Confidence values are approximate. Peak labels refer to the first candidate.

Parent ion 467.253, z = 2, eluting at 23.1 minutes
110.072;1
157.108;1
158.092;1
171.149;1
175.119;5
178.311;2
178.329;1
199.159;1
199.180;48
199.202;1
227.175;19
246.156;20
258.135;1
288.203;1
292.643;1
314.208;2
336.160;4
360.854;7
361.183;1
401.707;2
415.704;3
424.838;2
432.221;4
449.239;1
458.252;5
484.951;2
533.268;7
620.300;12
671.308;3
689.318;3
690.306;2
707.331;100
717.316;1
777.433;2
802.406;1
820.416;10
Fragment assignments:
175.12  y1 +R
246.16  y2 +A
361.18  y3 +D
432.22  y4 +A
533.27  y5 +T
620.30  y6 +S
707.33  y7 +S
820.42  y8 +L
227.18  b2 +LL
314.21  b3 +S
157.11  y1-H2O
158.09  y1-NH3
258.14  y5-H2O 2+
689.32  y7-H2O
690.31  y7-NH3
802.41  y8-H2O
401.71  y8-H2O 2+
199.18  a2
458.25  p-H2O 2+
Proposed peptides:
* LLSSTADAR (confidence 0.99)
Elemental formula: C38H68N12O15
Intensity explained: 88%
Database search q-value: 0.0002
Precursor neutral mass: 932.491 Da

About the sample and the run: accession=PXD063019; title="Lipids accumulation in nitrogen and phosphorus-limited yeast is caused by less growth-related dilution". Organisms in this study: Yarrowia lipolytica and Rhodotorula toruloides. Recorded for this sample: strain: IFO0880; material: cells; method: label-free data-dependent acquisition, Orbitrap Fusion Lumos. Cleaved with trypsin. Peptide fragmentation: HCD.